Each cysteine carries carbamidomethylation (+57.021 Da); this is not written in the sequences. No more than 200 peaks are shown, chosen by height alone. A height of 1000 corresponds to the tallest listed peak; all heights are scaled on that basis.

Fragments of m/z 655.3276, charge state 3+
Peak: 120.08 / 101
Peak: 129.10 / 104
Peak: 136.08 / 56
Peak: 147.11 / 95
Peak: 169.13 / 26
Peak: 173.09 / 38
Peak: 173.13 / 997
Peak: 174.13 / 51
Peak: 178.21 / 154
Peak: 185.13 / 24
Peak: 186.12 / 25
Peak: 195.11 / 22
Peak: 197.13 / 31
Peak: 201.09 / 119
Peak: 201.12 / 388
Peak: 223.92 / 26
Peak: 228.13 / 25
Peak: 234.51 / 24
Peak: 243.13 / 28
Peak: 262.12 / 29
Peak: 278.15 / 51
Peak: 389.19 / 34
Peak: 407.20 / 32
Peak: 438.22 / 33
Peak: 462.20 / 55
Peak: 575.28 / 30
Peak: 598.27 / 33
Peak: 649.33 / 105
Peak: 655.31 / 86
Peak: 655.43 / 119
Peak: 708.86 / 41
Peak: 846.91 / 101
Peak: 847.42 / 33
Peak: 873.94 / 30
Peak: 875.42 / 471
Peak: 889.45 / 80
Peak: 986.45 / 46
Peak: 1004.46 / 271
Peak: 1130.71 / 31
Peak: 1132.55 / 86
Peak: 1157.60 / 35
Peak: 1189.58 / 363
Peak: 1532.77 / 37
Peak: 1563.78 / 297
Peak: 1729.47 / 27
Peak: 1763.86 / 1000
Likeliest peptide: SLAEFNLGKEPELEEMK
Est. probability: 99%
Modified residues: none
Theoretical neutral mass: 1962.9608 Da
Mass error: +0.1 ppm
Explained intensity: 86%
Cleavages seen: 12 of 16
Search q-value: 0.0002
Source protein: Vacuolar protein sorting-associated protein 37C (LOC113494446, A0A7E5VJW1)
Location: 57-73
Order taken from the database: S1-L2, N6-L7, P11-E12, L13-E14
Ion assignments: 147.11 [y1]; 278.15 [y2]; 407.20 [y3]; 649.33 [y5]; 875.42 [y7]; 438.22 [y7^2]; 1004.46 [y8]; 1132.55 [y9]; 1189.58 [y10]; 708.86 [y12^2]; 1563.78 [y13]; 846.91 [y14^2]; 1763.86 [y15]; 201.12 [b2]; 129.10 [y1-H2O]; 389.19 [y3-H2O]; 986.45 [y8-H2O]; 173.13 [a2]; 173.09 [int(AE-CO)]; 185.13 [int(LA)]; 186.12 [int(GK)]; 201.09 [int(AE)]; 228.13 [int(NL)]; 243.13 [int(EL)]; 262.12 [int(FN)]; 462.20 [int(AEFN)]; 598.27 [int(PELEE)]; 120.08 [immonium F]; 174.13 [a2 isotope]; 847.42 [y14^2 isotope]

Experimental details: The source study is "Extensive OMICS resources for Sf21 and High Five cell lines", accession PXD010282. The study's record names Spodoptera frugiperda and Trichoplusia ni. The sample: strain: High Five; material: cells; extract: tryptic peptides, high pH reversed-phase prefractionated; method: MaxQuant Andromeda peak list, HCD FTMS. The digesting enzyme was trypsin. Where isotope peaks gave a fragment's charge, it was converted to its singly charged m/z.